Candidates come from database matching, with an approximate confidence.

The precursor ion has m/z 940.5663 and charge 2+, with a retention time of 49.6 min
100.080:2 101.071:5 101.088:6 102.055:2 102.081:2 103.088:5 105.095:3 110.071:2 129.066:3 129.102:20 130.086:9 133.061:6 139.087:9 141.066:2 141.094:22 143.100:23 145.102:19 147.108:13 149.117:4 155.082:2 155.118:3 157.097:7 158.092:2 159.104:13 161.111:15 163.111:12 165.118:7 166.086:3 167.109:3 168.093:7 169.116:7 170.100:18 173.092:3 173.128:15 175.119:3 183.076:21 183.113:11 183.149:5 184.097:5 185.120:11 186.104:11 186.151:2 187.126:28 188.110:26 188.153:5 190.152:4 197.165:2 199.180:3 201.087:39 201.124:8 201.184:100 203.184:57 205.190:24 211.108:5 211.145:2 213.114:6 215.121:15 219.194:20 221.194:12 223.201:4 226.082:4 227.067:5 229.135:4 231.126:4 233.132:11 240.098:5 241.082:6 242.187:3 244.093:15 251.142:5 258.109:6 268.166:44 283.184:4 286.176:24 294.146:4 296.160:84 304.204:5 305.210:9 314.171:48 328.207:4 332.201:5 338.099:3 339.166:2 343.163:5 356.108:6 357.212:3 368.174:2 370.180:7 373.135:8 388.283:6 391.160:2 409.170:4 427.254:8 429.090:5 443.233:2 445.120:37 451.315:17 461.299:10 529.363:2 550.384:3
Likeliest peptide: [Acetyl]-ASLLK[iTRAQ8plex]VDQEVK[iTRAQ8plex] [0.99]
Mods: acetylation on the N-terminus, an iTRAQ 8-plex tag on K5 and an iTRAQ 8-plex tag on K11
Calculated mass: 1879.1240 Da
Error: -3.2 ppm
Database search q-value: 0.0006
Stretches of unproven order: A1-S2, K5-E9
Fragment matches: 296.160: b3-H2O; 314.171: b3; 201.087: b2; 286.176: a3; 183.076: b2-H2O; 451.315: y1; 305.210: cleaved tag; 427.254: b4; 373.135: int DQE; 101.071: Imm-Q; 343.163: int VDQ; 550.384: y2; 173.092: a2; 102.055: Imm-E

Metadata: The sample analysed here came from Rattus rattus. Proteolysis: trypsin. Instrument = LTQ Orbitrap Velos; fragmentation = HCD.